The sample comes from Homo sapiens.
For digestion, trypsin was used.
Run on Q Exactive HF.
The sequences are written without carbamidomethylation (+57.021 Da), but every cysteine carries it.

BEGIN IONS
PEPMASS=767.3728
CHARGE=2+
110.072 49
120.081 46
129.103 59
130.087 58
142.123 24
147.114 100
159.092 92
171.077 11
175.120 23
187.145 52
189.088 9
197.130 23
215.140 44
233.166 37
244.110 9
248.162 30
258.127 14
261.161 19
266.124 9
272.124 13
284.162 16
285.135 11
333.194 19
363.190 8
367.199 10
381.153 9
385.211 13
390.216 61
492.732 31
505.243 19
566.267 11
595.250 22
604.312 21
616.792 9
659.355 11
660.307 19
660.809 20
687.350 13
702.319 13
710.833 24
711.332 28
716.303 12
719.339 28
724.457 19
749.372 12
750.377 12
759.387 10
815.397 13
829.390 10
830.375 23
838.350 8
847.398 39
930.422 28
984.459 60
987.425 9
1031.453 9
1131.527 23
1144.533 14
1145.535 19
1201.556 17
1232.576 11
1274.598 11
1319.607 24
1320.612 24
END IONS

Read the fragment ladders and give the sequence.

Given a precursor m/z of 767.3728 and a charge of 2+, the neutral mass equals 1532.731 Da.

Reading the y ions from the C-terminus, with water plus a proton (19.018) as the start:
y1 147.114: +128.096 = K
y2 333.194: +186.080 = W
y3 390.216: +57.022 = G
y4 505.243: +115.027 = D
y5 604.312: +99.069 = V
y6 719.339: +115.027 = D
y7 847.398: +128.059 = Q
y8 984.459: +137.061 = H
y9 1131.527: +147.068 = F
y10 1232.576: +101.049 = T
y11 1319.607: +87.031 = S
From the end of the y ladder to the whole peptide (MH+): 214.13 = a gap that could be L/I + T

b ladder as read from the N-terminus, with a proton (1.007) as the base:
b2 215.140: +214.133 = a gap that could be L/I + T
b(n) 687.350: +472.210 = an open gap
b(n) 1144.533: +457.183 = an open gap
b(n) 1201.556: +57.023 = G
Delta mass, final b ion to full peptide (MH+ minus water): 314.17 = a gap that could be K + W

Sequence with mass gaps: <214.133>STFHQDVDGWK.

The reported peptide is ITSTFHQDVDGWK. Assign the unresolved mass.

214.133: IT, 214.132 by calculation
Calculated mass 1532.726 Da; observed 1532.731 Da.

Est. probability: 99%
Interpreted peaks: Imm-H = 110.072; Imm-F = 120.081; y1-H2O = 129.103; y1-NH3 = 130.087; y1 = 147.114; Imm-W = 159.092; int(TS-H2O) = 171.077; a2 = 187.145; int(TS) = 189.088; b2-H2O = 197.130; b2 = 215.140; int(GW) = 244.110; int(HQ) = 266.124; int(VDG) = 272.124; b3-H2O = 284.162; int(FH) = 285.135; y2 = 333.194; int(HQD) = 381.153; b4-H2O = 385.211; y3 = 390.216; y8 2+ = 492.732; y4 = 505.243; y9 2+ = 566.267; y5 = 604.312; y10 2+ = 616.792; a6 = 659.355; y11 2+ = 660.307; y11 2+ 13C = 660.809; b6 = 687.350; y6-NH3 = 702.319; y12 2+ = 710.833; y12 2+ 13C = 711.332; y6 = 719.339; y7-H2O = 829.390; y7-NH3 = 830.375; y7 = 847.398; y8 = 984.459; y9 = 1131.527; b10 = 1144.533; b10 13C = 1145.535; b11 = 1201.556; y10 = 1232.576; y11 = 1319.607; y11 13C = 1320.612